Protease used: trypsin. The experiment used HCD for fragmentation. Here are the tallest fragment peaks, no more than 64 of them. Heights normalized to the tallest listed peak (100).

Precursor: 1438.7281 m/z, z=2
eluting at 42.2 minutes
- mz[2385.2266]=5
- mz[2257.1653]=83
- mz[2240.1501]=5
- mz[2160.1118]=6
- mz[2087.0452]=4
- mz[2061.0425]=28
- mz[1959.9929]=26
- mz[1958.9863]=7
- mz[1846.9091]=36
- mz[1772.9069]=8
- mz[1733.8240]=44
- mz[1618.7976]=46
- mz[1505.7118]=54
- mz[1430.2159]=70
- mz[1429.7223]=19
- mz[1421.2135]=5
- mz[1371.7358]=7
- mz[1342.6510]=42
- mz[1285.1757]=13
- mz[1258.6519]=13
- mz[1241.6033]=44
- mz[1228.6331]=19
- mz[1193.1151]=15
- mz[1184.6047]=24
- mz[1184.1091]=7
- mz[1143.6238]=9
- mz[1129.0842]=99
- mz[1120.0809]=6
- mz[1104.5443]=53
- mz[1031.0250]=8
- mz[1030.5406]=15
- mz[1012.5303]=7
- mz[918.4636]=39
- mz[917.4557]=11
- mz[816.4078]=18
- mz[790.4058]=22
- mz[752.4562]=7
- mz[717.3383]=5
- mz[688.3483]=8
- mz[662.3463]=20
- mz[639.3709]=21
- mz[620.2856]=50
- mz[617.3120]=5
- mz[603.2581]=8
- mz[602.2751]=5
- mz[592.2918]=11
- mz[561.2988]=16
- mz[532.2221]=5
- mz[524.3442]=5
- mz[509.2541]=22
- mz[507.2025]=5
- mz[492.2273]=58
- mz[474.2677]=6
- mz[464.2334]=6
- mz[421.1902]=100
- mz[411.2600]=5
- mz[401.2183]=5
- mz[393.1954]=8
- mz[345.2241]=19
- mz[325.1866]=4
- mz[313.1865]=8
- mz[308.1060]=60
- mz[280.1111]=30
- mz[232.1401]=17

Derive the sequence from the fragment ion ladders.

The precursor's neutral mass is 2875.442 Da, given m/z 1438.7281 and charge 2+.

y ladder (C-terminus first), start = water + proton (19.018):
y2 232.1401: +213.1223 = a gap (could be G + R, or N + V, in either order)
y3 345.2241: +113.0840 = L/I
y4 474.2677: +129.0436 = E
y5 561.2988: +87.0311 = S
y6 662.3463: +101.0475 = T
y7 790.4058: +128.0595 = Q
y8 918.4636: +128.0578 = Q
y9 1104.5443: +186.0807 = W
y10 1241.6033: +137.0590 = H
y11 1342.6510: +101.0477 = T
y12 1505.7118: +163.0608 = Y
y13 1618.7976: +113.0858 = L/I
y14 1733.8240: +115.0264 = D
y15 1846.9091: +113.0851 = L/I
y16 1959.9929: +113.0838 = L/I
y17 2061.0425: +101.0496 = T
y18 2160.1118: +99.0693 = V
y19 2257.1653: +97.0535 = P
y20 2385.2266: +128.0613 = Q
What remains between the final y ion and the whole peptide (MH+)? 491.22 = a gap, not read here

From a start of one proton (1.007), the b ions read from the N-terminal end:
b2 308.1060: +307.0987 = a gap (could be C(+57.02) + F, in either order)
b3 421.1902: +113.0842 = L/I
b4 492.2273: +71.0371 = A
b5 620.2856: +128.0583 = Q
b6 717.3383: +97.0527 = P
b7 816.4078: +99.0695 = V
b8 917.4557: +101.0479 = T
b9 1030.5406: +113.0849 = L/I
b10 1143.6238: +113.0832 = L/I
b11 1258.6519: +115.0281 = D
b12 1371.7358: +113.0839 = L/I
b(n) 1772.9069: +401.1711 = a gap, not read here
b(n) 1958.9863: +186.0794 = W
b(n) 2087.0452: +128.0589 = Q

From these steps alone: {307.0987}LAQPVTLLDLYTHWQQTSEL{213.1223}. Leu and Ile weigh the same, so both are written L.

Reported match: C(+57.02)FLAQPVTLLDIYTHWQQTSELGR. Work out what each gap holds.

C(+57.02)F accounts for the 307.0987 gap (calc. 307.099).
GR accounts for the 213.1223 gap (calc. 213.123).
Whole peptide: calculated 2875.433 Da, measured 2875.442.

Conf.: almost certain, 99%
Matched peaks:
| m/z | ion |
|---|---|
| 232.1401 | y2 |
| 280.1111 | a2 |
| 308.1060 | b2 |
| 313.1865 | internal LAQ |
| 325.1866 | internal QPV |
| 345.2241 | y3 |
| 393.1954 | a3 |
| 411.2600 | internal PVTL |
| 421.1902 | b3 |
| 464.2334 | a4 |
| 474.2677 | y4 |
| 492.2273 | b4 |
| 524.3442 | internal PVTLL |
| 561.2988 | y5 |
| 592.2918 | a5 |
| 602.2751 | b5-H2O |
| 603.2581 | b5-NH3 |
| 620.2856 | b5 |
| 639.3709 | internal PVTLLD |
| 662.3463 | y6 |
| 717.3383 | b6 |
| 790.4058 | y7 |
| 816.4078 | b7 |
| 917.4557 | b8 |
| 918.4636 | y8 |
| 1012.5303 | b9-H2O |
| 1030.5406 | b9 |
| 1031.0250 | y17^2 |
| 1104.5443 | y9 |
| 1120.0809 | y19-H2O^2 |
| 1129.0842 | y19^2 |
| 1143.6238 | b10 |
| 1184.1091 | y20-H2O^2 |
| 1184.6047 | y20-NH3^2 |
| 1193.1151 | y20^2 |
| 1228.6331 | y21^2 |
| 1241.6033 | y10 |
| 1258.6519 | b11 |
| 1285.1757 | y22^2 |
| 1342.6510 | y11 |
| 1371.7358 | b12 |
| 1429.7223 | prec-H2O^2 |
| 1430.2159 | prec-NH3^2 |
| 1505.7118 | y12 |
| 1618.7976 | y13 |
| 1733.8240 | y14 |
| 1772.9069 | b15 |
| 1846.9091 | y15 |
| 1958.9863 | b16 |
| 1959.9929 | y16 |
| 2061.0425 | y17 |
| 2087.0452 | b17 |
| 2160.1118 | y18 |
| 2240.1501 | y19-NH3 |
| 2257.1653 | y19 |
| 2385.2266 | y20 |